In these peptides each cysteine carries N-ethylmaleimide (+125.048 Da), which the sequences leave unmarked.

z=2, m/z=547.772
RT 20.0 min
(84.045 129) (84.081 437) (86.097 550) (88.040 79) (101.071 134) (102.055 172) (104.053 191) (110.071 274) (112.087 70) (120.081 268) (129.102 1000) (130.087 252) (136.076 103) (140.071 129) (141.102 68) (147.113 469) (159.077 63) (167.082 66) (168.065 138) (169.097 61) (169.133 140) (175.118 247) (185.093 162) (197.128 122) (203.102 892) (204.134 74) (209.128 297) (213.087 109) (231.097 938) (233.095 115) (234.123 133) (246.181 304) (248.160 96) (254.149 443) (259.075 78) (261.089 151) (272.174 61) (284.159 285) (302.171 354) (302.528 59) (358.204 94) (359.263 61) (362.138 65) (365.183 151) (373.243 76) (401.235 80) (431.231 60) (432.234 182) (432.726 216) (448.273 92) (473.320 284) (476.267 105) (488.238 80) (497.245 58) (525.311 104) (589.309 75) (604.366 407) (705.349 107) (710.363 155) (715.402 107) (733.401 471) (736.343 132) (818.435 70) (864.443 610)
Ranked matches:
1. TEMEMGLRK: 99%
Chemical formula: C44H79N13O15S2
Matched intensity: 57%
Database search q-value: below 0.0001
Source protein: Hexokinase-1 (Hk1, P05708)
Position in protein: 493-501
Protein's organism: Rattus norvegicus
Observed mass: 1093.529 Da
Ion assignments: y1 at 147.11; y4 at 473.32; y5 at 604.37; y6 at 733.40; y7 at 864.44; y7++ at 432.73; y8++ at 497.25; b2 at 231.10; b3 at 362.14; y1-H2O at 129.10; y1-NH3 at 130.09; y8-H2O++ at 488.24; b2-H2O at 213.09; a2 at 203.10; EM-CO internal at 233.10; EM internal at 261.09; immonium E-H2O at 84.05; immonium K-NH3 at 84.08; immonium L/I at 86.10; immonium E at 102.06; immonium M at 104.05; immonium R-NH3 at 112.09

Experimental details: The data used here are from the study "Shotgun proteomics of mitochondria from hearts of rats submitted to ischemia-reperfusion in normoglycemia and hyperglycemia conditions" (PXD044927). Source species: Rattus norvegicus. Experimental condition: material: cardiac mitochondria; treatment: ex vivo ischemia-reperfusion; medium: hyperglycemic Krebs-Henseleit buffer. Peptides were produced with trypsin as the protease. Note that the instrument was Q Exactive HF.